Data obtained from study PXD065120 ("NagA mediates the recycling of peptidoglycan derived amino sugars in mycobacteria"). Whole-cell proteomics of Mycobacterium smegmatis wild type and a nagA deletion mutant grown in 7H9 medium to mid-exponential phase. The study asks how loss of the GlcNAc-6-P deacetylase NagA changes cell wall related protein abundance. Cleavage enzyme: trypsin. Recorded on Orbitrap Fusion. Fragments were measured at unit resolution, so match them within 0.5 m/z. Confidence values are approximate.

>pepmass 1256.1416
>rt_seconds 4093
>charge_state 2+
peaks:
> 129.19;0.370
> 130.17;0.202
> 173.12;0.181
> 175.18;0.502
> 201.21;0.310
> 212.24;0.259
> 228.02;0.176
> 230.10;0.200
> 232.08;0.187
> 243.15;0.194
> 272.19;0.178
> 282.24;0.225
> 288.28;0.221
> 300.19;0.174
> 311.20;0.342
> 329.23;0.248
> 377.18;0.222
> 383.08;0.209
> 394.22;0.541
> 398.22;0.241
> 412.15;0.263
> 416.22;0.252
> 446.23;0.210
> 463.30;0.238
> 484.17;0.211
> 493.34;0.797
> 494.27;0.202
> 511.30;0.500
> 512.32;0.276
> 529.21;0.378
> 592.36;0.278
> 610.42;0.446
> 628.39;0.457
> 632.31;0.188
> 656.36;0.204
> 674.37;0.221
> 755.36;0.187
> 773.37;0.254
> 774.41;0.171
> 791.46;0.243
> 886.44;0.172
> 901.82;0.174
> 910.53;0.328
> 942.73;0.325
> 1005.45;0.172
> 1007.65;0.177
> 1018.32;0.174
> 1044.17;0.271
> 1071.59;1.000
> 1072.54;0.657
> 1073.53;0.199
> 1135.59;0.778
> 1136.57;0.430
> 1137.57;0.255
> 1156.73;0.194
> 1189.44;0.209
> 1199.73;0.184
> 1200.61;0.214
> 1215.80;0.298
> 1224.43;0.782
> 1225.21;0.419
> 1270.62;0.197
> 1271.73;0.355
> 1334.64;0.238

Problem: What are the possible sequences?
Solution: GATVSLVYLSADAKPGATGLESTM[+15.9949]R (99%)

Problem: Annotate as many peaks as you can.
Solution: 129.19 -> b2; 175.18 -> y1; 212.24 -> b3-H2O; 230.10 -> b3; 311.20 -> b4-H2O; 329.23 -> b4; 398.22 -> b5-H2O; 416.22 -> b5; 511.30 -> b6-H2O; 529.21 -> b6; 610.42 -> b7-H2O; 628.39 -> b7; 632.31 -> y12 2+; 773.37 -> b8-H2O; 791.46 -> b8; 910.53 -> y8; 942.73 -> y18 2+; 1135.59 -> y11; 1136.57 -> y11 isotope; 1334.64 -> y13

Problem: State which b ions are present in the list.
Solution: b2, b3, b4, b5, b6, b7 and b8.

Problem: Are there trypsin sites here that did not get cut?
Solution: Zero missed sites.

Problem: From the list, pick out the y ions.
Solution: y1, y8, y11, y12, y13 and y18.

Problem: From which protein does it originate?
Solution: 3-oxoacyl-acyl-carrier protein reductase FabG4 (fabG4, I7G1P3), residues 151 to 175.